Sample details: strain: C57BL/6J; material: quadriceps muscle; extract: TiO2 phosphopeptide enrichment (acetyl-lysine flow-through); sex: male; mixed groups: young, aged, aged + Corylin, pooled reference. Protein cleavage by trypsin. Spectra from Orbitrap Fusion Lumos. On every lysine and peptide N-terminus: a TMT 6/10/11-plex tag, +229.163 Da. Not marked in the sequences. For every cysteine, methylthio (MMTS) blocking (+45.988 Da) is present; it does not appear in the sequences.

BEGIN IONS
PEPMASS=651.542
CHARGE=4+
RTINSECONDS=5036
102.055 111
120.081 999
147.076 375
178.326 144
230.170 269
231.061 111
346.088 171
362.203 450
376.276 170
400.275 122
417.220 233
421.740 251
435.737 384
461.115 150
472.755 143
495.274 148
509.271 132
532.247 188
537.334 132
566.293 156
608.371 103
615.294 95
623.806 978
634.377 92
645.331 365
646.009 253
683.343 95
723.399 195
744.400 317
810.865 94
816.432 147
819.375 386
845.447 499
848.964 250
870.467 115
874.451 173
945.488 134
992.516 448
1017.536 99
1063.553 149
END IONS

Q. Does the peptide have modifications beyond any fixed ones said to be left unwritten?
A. Nope.

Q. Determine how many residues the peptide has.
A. 20 amino acid residues.

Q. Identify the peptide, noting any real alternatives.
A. AVHADFFNDFEDLFDDDDVQ, probability 99%

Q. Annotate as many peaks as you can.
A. 102.06 imm(E) | 120.08 imm(F) | 147.08 y(1) | 230.17 cleaved tag | 231.06 int(DD) | 346.09 int(DDD) | 362.20 b(5)^2+ | 400.28 b(2) | 435.74 b(6)^2+ | 461.12 int(DDDD) | 509.27 b(7)^2+ | 537.33 b(3) | 566.29 b(8)^2+ | 608.37 b(4) | 615.29 b(9)-NH3^2+ | 623.81 b(9)^2+ | 723.40 b(5) | 810.87 b(12)-NH3^2+ | 819.38 b(12)^2+ | 870.47 b(6) | 1017.54 b(7)

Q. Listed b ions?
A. b2, b3, b4, b5, b6, b7, b8, b9 and b12.

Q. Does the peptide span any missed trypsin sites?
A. Missed cleavages: none.

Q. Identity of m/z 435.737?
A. The peak at m/z 435.737 is assigned to b(6)^2+, which represents the first 6 residues (AVHADF), charge 2+.

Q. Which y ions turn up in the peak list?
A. y1.